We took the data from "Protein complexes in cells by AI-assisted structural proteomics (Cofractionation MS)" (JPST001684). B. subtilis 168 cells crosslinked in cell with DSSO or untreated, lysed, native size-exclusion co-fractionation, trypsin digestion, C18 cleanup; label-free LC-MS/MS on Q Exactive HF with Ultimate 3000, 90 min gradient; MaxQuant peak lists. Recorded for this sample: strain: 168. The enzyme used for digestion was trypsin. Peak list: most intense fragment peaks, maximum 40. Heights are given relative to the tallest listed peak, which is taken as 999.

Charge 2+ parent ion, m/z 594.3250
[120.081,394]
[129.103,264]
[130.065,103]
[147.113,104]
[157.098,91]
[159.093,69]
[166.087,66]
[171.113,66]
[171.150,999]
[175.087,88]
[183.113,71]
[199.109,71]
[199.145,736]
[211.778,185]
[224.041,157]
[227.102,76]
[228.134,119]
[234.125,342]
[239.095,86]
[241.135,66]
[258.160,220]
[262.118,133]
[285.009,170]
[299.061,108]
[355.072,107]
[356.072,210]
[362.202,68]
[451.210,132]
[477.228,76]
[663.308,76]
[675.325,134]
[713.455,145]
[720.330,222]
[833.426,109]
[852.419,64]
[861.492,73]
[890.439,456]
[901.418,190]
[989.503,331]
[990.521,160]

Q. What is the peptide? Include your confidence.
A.
#1 VVVGLGWDTNK (99%)

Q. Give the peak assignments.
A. 129.10 y1-H2O+ | 147.11 y1+ | 157.10 int VG | 159.09 immonium W | 171.11 int GL | 171.15 a2+ | 199.15 b2+ | 228.13 int GLG | 362.20 y3+ | 477.23 y4+ | 663.31 y5+ | 720.33 y6+ | 890.44 y8+ | 989.50 y9+

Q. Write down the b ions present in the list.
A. b2.

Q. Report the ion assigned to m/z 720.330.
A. You are looking at y6+ at m/z 720.330, which corresponds to the last 6 residues (GWDTNK), charge 1+.